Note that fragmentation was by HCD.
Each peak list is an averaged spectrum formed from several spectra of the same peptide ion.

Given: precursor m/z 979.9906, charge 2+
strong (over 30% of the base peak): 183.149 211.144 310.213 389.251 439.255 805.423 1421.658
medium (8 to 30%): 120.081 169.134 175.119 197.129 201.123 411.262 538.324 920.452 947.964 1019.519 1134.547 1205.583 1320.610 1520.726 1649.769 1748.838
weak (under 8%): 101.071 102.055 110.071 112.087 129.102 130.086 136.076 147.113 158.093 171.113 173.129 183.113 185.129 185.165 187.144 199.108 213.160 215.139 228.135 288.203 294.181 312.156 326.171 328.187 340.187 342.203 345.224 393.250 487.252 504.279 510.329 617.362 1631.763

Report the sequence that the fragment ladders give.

Neutral mass 1957.967 Da (precursor m/z 979.9906, 2+).

y ladder as read from the C-terminus, with water plus a proton (19.018) as the base:
y1 175.119: +156.101 = R
y2 288.203: +113.084 = L/I
y3 389.251: +101.048 = T
y4 504.279: +115.028 = D
y5 617.362: +113.083 = L/I
y7 805.423: +188.061 = a gap consistent with G + M, or S + T
y8 920.452: +115.029 = D
y9 1019.519: +99.067 = V
y10 1134.547: +115.028 = D
y11 1205.583: +71.036 = A
y12 1320.610: +115.027 = D
y13 1421.658: +101.048 = T
y14 1520.726: +99.068 = V
y15 1649.769: +129.043 = E
y16 1748.838: +99.069 = V
MH+ - last y ion: 210.14 = a gap consistent with L/I + P

The b series goes from the N-terminus, and its starting value is a proton (1.007):
b2 211.144: +210.137 = a gap consistent with L/I + P
b3 310.213: +99.069 = V
b4 439.255: +129.042 = E
b5 538.324: +99.069 = V

Together the steps give {210.137}VEVTDADVD{188.061}LDTLR, with each open stretch written as its mass. Leu and Ile weigh the same, so both are written L.

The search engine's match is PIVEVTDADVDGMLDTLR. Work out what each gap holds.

210.137 Da is PI, whose residues add up to 210.137.
188.061 Da is GM, whose residues add up to 188.062.
Total: 1957.967 Da calculated, 1957.967 Da from the precursor.

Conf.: confident
Assignments: 102.055 = imm E | 112.087 = imm R-NH3 | 158.093 = y1-NH3 | 173.129 = internal-VT-CO | 175.119 = y1 | 183.113 = internal-VT-H2O | 183.149 = a2 | 185.165 = internal-IV-CO | 187.144 = internal-TL-CO | 197.129 = internal-TL-H2O | 201.123 = internal-VT | 211.144 = b2 | 213.160 = internal-IV | 215.139 = internal-TL | 288.203 = y2 | 310.213 = b3 | 328.187 = internal-VEV | 342.203 = internal-IVE | 389.251 = y3 | 411.262 = a4 | 439.255 = b4 | 487.252 = y4-NH3 | 504.279 = y4 | 510.329 = a5 | 538.324 = b5 | 617.362 = y5 | 805.423 = y7 | 920.452 = y8 | 1019.519 = y9 | 1134.547 = y10 | 1205.583 = y11 | 1320.610 = y12 | 1421.658 = y13 | 1520.726 = y14 | 1631.763 = y15-H2O | 1649.769 = y15 | 1748.838 = y16